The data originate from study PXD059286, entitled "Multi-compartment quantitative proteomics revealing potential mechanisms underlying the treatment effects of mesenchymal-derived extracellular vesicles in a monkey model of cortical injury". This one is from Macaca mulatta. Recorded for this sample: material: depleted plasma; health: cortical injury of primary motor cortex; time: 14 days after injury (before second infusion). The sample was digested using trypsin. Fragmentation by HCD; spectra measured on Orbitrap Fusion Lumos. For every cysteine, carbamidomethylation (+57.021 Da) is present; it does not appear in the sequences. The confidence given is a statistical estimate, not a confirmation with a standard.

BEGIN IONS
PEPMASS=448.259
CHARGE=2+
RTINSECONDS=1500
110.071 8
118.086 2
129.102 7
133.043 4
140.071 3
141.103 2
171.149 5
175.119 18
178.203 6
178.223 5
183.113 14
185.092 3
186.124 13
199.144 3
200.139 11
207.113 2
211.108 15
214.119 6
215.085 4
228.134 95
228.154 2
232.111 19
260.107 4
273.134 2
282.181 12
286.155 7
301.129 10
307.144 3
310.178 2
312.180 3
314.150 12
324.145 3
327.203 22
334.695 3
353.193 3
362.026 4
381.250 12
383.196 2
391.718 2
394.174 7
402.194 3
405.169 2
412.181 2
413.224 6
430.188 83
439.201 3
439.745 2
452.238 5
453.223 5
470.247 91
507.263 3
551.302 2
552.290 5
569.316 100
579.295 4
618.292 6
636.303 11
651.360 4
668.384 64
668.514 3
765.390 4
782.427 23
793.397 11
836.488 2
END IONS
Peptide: LNVVGTHR (99%)
PTMs: none | Monoisotopic mass: 894.5035 Da | Explained intensity: 64% | Bond coverage: 7 of 7 | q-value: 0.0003 | Neutral mass: 894.503 Da
Annotated peaks:
569.316	y5
228.134	b2
470.247	y4
668.384	y6
782.427	y7
327.203	b3
175.119	y1
211.108	b2-NH3
186.124	int. NV-CO
200.139	a2
110.071	imm H
413.224	y3
214.119	int. NV
452.238	y4-H2O
552.290	y5-NH3
171.149	int. VV-CO
453.223	y4-NH3
651.360	y6-NH3
312.180	y2
334.695	y6²⁺
199.144	int. VV
310.178	b3-NH3
439.745	parent-NH3²⁺
551.302	y5-H2O
391.718	y7²⁺